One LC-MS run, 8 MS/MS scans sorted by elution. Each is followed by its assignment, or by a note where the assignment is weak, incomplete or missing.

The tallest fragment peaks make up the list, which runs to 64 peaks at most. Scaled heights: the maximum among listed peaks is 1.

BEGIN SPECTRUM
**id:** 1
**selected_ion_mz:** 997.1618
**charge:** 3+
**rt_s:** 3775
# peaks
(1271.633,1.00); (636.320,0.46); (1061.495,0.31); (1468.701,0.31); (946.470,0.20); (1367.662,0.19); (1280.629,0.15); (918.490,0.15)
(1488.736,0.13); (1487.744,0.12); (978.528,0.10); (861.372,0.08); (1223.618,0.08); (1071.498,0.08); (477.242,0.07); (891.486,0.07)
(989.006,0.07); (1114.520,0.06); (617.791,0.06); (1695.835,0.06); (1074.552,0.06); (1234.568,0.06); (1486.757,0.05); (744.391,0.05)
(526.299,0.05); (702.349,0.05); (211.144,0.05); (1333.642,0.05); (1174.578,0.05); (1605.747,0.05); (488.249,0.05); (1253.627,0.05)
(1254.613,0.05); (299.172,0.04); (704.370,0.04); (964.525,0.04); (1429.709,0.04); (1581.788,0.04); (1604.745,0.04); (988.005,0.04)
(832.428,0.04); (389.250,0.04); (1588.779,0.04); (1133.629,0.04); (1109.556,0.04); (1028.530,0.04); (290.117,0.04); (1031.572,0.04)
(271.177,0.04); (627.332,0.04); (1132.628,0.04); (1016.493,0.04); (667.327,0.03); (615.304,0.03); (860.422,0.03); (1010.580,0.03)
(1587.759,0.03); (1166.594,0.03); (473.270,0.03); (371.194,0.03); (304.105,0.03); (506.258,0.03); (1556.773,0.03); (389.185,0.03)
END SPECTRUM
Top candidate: GASSASGTNQPLYVVDGIPIN[+0.9840]NQNLGSASR selected as M+1
Estimated confidence: 90%
PTMs: deamidation on N21
Monoisotopic mass: 2987.4585 Da
Share of listed intensity explained: 49%
Bonds covered: 13 of 29
Fragment assignments: 477.242 [y5]; 704.370 [y7]; 832.428 [y8]; 946.470 [y9]; 1061.495 [y10]; 1174.578 [y11]; 1271.633 [y12]; 636.320 [y12^2]; 1556.773 [y15]; 861.372 [b10]; 1071.498 [b12]; 1234.568 [b13]; 1333.642 [b14]; 1604.745 [b17]; 1253.627 [y12-H2O]; 1254.613 [y12-NH3]; 211.144 [internal PL]; 371.194 [internal VVDG]; 1605.747 [b17 13C]

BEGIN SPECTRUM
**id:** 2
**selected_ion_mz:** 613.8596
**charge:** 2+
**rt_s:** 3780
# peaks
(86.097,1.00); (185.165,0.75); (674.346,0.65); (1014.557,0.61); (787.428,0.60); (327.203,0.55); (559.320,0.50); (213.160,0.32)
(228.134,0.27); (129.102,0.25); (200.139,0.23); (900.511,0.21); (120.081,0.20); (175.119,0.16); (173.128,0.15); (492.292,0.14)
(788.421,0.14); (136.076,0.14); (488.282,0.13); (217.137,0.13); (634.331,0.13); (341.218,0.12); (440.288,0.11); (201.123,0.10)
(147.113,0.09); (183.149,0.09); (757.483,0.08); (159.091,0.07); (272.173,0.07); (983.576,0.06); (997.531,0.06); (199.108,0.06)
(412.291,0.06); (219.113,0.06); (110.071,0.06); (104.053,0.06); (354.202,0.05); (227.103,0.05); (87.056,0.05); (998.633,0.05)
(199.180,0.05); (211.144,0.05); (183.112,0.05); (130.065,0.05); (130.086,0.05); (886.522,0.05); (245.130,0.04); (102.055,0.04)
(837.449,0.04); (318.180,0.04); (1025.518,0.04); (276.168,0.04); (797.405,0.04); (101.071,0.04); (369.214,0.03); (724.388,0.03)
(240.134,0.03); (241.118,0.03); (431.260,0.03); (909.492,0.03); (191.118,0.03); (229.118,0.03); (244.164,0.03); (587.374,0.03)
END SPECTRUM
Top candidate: VINLLDAGE[+14.0157]LR
Estimated confidence: 85%
PTMs: methylation on E9
Monoisotopic mass: 1225.7030 Da
Share of listed intensity explained: 69%
Bonds covered: 8 of 10
Fragment assignments: 175.119 [y1]; 431.260 [y3]; 488.282 [y4]; 559.320 [y5]; 674.346 [y6]; 787.428 [y7]; 900.511 [y8]; 1014.557 [y9]; 213.160 [b2]; 327.203 [b3]; 440.288 [b4]; 997.531 [y9-NH3]; 185.165 [a2]; 412.291 [a4]; 200.139 [internal IN-CO]; 201.123 [internal LD-CO]; 228.134 [internal IN]; 229.118 [internal LD]; 341.218 [internal INL]; 86.097 [imm L/I]; 87.056 [imm N]

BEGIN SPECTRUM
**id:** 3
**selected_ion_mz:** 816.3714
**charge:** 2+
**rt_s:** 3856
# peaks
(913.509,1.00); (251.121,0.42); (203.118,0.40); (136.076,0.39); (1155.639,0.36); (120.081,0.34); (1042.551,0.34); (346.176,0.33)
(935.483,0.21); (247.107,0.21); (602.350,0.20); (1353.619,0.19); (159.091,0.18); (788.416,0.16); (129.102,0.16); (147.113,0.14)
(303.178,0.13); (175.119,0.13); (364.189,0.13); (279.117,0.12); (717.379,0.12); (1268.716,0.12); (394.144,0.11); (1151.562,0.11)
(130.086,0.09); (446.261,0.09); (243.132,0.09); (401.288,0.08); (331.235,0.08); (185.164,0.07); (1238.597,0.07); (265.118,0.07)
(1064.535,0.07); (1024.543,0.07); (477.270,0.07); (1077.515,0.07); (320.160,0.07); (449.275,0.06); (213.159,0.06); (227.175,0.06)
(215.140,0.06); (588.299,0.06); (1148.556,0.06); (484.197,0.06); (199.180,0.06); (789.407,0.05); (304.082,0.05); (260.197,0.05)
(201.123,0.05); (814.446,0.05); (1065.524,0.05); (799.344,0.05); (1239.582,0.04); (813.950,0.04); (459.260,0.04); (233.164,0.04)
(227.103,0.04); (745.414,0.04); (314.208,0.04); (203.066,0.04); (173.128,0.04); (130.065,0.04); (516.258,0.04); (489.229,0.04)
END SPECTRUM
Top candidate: FMDSSEFADGVN[+0.9840]ALK
Estimated confidence: 99%
PTMs: deamidation on N12
Monoisotopic mass: 1630.7185 Da
Share of listed intensity explained: 34%
Bonds covered: 12 of 14
Protein match: Ketol-acid reductoisomerase (NADP(+)) (ilvC, A0A1H4R2J9)
Fragment assignments: 147.113 [y1]; 260.197 [y2]; 331.235 [y3]; 446.261 [y4]; 602.350 [y6]; 717.379 [y7]; 788.416 [y8]; 935.483 [y9]; 1064.535 [y10]; 1151.562 [y11]; 1238.597 [y12]; 1353.619 [y13]; 279.117 [b2]; 394.144 [b3]; 129.102 [y1-H2O]; 130.086 [y1-NH3]; 314.208 [y3-NH3]; 251.121 [a2]; 120.081 [imm F]

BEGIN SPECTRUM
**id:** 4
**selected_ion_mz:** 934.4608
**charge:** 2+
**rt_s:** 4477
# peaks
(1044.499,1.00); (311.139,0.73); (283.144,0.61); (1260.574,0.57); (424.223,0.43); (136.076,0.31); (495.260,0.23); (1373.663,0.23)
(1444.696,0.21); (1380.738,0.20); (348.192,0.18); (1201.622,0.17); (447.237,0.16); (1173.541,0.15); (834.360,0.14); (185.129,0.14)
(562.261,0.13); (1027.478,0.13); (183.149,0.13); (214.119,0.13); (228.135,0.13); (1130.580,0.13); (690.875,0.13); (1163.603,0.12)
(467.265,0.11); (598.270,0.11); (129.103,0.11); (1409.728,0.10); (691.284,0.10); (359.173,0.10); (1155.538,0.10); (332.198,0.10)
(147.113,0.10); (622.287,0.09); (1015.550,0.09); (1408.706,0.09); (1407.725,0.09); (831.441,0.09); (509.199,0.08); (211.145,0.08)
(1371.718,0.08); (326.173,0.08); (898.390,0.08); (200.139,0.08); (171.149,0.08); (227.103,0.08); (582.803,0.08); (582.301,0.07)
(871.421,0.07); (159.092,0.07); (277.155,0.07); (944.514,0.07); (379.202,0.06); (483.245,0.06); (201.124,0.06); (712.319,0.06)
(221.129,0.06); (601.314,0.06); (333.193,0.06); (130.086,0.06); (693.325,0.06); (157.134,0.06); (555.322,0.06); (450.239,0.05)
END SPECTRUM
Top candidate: FYLALSEPLEE[+14.0157]DNWK
Estimated confidence: 55%
Close rivals: FYLALSEPLE[+14.0157]EDNWK (35%)
Fragment assignments, taking the likeliest candidate: 147.113 [y1]; 333.193 [y2]; 447.237 [y3]; 562.261 [y4]; 834.360 [y6]; 1044.499 [y8]; 1173.541 [y9]; 1260.574 [y10]; 1373.663 [y11]; 1444.696 [y12]; 311.139 [b2]; 424.223 [b3]; 495.260 [b4]; 1163.603 [b10]; 129.103 [y1-H2O]; 130.086 [y1-NH3]; 1027.478 [y8-NH3]; 1155.538 [y9-H2O]; 283.144 [a2]; 467.265 [a4]; 157.134 [internal LA-CO]; 183.149 [internal PL-CO]; 185.129 [internal LA]; 201.124 [internal LS]; 211.145 [internal PL]; 227.103 [internal EP]; 277.155 [internal YL]; 348.192 [internal YLA]; 483.245 [internal PLEE[+14.0157]]; 598.270 [internal PLEE[+14.0157]D]; 712.319 [internal PLEE[+14.0157]DN]; 136.076 [imm Y]; 159.092 [imm W]

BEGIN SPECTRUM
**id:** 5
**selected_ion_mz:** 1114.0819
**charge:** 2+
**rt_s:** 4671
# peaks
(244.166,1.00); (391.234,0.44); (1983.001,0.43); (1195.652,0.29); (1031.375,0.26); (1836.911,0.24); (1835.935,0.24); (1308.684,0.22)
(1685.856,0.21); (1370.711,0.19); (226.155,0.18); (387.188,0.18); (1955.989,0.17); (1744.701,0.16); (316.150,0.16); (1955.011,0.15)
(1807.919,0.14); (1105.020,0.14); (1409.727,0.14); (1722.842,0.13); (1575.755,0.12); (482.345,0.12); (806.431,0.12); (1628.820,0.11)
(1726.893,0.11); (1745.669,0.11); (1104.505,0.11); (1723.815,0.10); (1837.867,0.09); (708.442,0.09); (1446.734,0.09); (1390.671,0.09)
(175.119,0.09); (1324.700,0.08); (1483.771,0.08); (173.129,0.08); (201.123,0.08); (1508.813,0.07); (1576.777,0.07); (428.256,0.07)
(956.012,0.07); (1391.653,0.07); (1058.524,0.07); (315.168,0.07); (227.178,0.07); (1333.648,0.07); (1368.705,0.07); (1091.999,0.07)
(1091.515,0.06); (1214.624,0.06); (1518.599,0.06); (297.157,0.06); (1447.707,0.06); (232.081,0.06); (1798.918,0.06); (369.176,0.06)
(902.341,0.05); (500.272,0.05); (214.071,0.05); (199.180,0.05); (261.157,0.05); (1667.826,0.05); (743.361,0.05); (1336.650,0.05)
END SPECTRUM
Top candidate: SLDAIDQLGVYRDEFIFPK selected as M+1
Estimated confidence: 99%
PTMs: none
Monoisotopic mass: 2225.1368 Da
Share of listed intensity explained: 48%
Bonds covered: 13 of 18
Fragment assignments: 244.166 [y2]; 391.234 [y3]; 1214.624 [y9]; 1370.711 [y11]; 1483.771 [y12]; 806.431 [y13^2]; 1726.893 [y14]; 956.012 [y16^2]; 201.123 [b2]; 316.150 [b3]; 387.188 [b4]; 500.272 [b5]; 743.361 [b7]; 1446.734 [b13]; 1575.755 [b14]; 1722.842 [b15]; 1835.935 [b16]; 1983.001 [b17]; 226.155 [y2-H2O]; 369.176 [b4-H2O]; 173.129 [a2]; 1807.919 [a16]

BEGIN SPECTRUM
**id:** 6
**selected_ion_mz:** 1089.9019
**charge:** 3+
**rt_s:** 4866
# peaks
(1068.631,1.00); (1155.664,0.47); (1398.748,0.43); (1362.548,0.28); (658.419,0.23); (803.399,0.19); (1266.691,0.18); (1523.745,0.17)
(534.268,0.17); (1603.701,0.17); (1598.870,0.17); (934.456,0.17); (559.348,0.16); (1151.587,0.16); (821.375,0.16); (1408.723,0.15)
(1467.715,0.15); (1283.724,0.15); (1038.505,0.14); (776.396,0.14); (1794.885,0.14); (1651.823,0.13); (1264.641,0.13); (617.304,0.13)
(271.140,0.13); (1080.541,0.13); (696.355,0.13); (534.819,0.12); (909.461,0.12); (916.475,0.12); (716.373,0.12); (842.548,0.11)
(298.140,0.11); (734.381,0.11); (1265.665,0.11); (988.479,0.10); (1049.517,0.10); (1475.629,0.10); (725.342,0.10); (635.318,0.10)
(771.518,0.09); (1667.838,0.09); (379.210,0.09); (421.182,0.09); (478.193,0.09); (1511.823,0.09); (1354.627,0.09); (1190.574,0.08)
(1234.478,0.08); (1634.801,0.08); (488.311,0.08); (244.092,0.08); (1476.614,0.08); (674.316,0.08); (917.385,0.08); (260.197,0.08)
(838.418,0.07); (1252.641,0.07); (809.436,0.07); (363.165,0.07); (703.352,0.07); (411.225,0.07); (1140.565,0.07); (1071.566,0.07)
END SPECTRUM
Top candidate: SQFDTLEIPHDAITVSIDQSPEAIVADIIK selected as M+2
Estimated confidence: 99%
PTMs: none
Monoisotopic mass: 3264.6766 Da
Share of listed intensity explained: 53%
Bonds covered: 17 of 29
Fragment assignments: 260.197 [y2]; 488.311 [y4]; 559.348 [y5]; 658.419 [y6]; 842.548 [y8]; 1068.631 [y10]; 534.819 [y10^2]; 1155.664 [y11]; 1283.724 [y12]; 1398.748 [y13]; 1511.823 [y14]; 1598.870 [y15]; 363.165 [b3]; 478.193 [b4]; 821.375 [b7]; 934.456 [b8]; 1354.627 [b12]; 1467.715 [b13]; 1667.838 [b15]; 1266.691 [y12-NH3]; 674.316 [b6-H2O]; 244.092 [internal DQ]; 298.140 [internal PEA]; 411.225 [internal PEAI]; 421.182 [internal PHDA]; 534.268 [internal PHDAI]; 635.318 [internal PHDAIT]

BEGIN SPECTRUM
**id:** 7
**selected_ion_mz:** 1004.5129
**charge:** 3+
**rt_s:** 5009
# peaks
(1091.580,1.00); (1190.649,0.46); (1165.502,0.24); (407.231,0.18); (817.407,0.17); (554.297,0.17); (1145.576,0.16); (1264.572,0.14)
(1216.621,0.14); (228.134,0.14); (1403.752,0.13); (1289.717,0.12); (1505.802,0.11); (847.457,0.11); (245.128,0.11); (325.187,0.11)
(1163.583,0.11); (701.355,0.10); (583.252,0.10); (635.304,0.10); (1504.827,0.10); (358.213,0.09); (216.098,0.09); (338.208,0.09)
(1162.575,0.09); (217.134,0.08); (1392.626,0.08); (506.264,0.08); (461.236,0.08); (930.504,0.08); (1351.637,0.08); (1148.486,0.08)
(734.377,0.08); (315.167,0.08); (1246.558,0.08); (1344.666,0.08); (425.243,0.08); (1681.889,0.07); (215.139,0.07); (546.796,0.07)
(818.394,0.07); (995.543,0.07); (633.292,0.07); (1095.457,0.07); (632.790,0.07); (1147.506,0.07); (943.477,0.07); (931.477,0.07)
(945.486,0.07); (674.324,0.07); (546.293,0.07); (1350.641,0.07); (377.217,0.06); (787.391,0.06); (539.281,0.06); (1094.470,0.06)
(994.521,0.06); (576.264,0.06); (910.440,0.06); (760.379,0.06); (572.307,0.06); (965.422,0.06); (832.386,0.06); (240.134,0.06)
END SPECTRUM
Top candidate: VTGFTNSEEEAVQLTNVVPFLVEDMLK selected as M+2
Estimated confidence: 99%
PTMs: none
Monoisotopic mass: 3008.5053 Da
Share of listed intensity explained: 57%
Bonds covered: 15 of 26
Fragment assignments: 635.304 [y5]; 734.377 [y6]; 847.457 [y7]; 994.521 [y8]; 1091.580 [y9]; 546.293 [y9^2]; 1190.649 [y10]; 1289.717 [y11]; 1403.752 [y12]; 1504.827 [y13]; 506.264 [b5]; 965.422 [b9]; 1094.470 [b10]; 1165.502 [b11]; 1264.572 [b12]; 1392.626 [b13]; 240.134 [b3-H2O]; 1147.506 [b11-H2O]; 1148.486 [b11-NH3]; 1246.558 [b12-H2O]; 215.139 [internal LT]; 216.098 [internal TN]; 217.134 [internal PF-CO]; 228.134 [internal VQ]; 245.128 [internal PF]; 315.167 [internal TNV]; 358.213 [internal PFL]; 701.355 [internal PFLVED]; 546.796 [y9^2 13C]

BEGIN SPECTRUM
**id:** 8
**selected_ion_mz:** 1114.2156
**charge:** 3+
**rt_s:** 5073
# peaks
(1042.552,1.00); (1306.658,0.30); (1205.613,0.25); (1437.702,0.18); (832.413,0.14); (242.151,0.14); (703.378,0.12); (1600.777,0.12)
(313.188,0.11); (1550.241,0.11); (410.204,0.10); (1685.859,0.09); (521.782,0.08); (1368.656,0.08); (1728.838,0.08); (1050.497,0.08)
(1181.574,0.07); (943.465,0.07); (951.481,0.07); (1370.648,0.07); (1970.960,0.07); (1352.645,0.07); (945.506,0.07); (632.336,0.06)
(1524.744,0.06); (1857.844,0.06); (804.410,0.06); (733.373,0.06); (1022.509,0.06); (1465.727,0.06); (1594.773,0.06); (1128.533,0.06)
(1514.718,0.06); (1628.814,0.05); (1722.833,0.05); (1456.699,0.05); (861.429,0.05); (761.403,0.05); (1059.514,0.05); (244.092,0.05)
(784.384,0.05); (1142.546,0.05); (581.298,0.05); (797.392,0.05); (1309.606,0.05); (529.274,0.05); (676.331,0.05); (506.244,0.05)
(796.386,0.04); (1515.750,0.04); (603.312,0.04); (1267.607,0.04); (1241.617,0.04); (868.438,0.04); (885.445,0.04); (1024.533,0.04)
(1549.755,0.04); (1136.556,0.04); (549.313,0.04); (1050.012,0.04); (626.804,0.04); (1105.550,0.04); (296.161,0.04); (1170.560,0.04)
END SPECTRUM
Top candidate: QLAN[+0.9840]GITDAFTHVLEQYMTYPIEATLQDR selected as M+1
Estimated confidence: 90%
PTMs: deamidation on N4
Monoisotopic mass: 3338.6129 Da
Share of listed intensity explained: 71%
Bonds covered: 16 of 28
Fragment assignments: 632.336 [y5]; 703.378 [y6]; 832.413 [y7]; 945.506 [y8]; 1042.552 [y9]; 521.782 [y9^2]; 1205.613 [y10]; 603.312 [y10^2]; 1306.658 [y11]; 1437.702 [y12]; 1600.777 [y13]; 1728.838 [y14]; 1857.844 [y15]; 1970.960 [y16]; 1456.699 [y25^2]; 1549.755 [y27^2]; 242.151 [b2]; 313.188 [b3]; 885.445 [b9]; 1024.533 [y9-H2O]; 296.161 [b3-NH3]; 410.204 [b4-H2O]; 581.298 [b6-NH3]; 796.386 [b8-H2O]; 626.804 [b12-H2O^2]; 1352.645 [b13-NH3]; 676.331 [b13-H2O^2]; 1465.727 [b14-NH3]; 733.373 [b14-NH3^2]; 1594.773 [b15-NH3]; 797.392 [b15-H2O^2]; 1722.833 [b16-NH3]; 861.429 [b16-H2O^2]; 943.465 [b17-NH3^2]; 1059.514 [b19-NH3^2]; 244.092 [internal QD]

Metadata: Sample from Maribacter sp. MAR_2009_72. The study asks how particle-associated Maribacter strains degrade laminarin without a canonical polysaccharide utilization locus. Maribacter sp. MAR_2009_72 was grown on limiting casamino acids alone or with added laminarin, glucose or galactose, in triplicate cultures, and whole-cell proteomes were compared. Experimental condition: strain: MAR_2009_72 (DSM 29384); material: cells; medium: HaHa_100V with 0.3 g/L casamino acids; treatment: galactose; dose: 2 g/L; time: harvest at OD600 0.25. Peptides were produced with trypsin as the protease. Mass spectrometer: Q Exactive HF. Fragmentation method: HCD.